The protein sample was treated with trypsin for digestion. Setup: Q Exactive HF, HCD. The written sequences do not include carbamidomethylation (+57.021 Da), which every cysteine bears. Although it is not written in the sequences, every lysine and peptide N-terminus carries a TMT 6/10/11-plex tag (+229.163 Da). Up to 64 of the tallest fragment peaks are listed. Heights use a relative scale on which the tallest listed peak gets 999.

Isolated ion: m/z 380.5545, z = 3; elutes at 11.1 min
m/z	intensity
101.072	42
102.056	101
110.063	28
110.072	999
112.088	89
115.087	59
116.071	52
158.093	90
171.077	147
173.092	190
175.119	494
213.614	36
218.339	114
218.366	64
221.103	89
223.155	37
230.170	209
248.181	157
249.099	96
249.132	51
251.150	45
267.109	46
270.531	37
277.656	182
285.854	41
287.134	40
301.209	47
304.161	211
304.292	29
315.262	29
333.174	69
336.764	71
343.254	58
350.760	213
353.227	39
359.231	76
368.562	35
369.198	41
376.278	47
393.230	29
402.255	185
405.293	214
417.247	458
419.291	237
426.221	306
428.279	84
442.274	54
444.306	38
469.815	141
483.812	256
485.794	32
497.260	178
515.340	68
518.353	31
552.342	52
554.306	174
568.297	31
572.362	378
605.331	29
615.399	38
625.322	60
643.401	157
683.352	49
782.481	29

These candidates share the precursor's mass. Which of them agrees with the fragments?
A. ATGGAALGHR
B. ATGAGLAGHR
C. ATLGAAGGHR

Option: C; peptide: ATLGAAGGHR. In terms of matched b and y ions, the counts are 4 for A, 4 for B and 13 for C.

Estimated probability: 0.99
Ion assignments:
  110.072 imm H
  175.119 y1
  572.362 b4
  426.221 y4
  230.170 tag ion
  402.255 b2
  497.260 y5
  643.401 b5
  158.093 y1-NH3
  112.088 imm R-NH3
  515.340 b3
  625.322 y7
  249.132 y5²⁺
  301.209 b1
  369.198 y3
  213.614 y4²⁺
  568.297 y6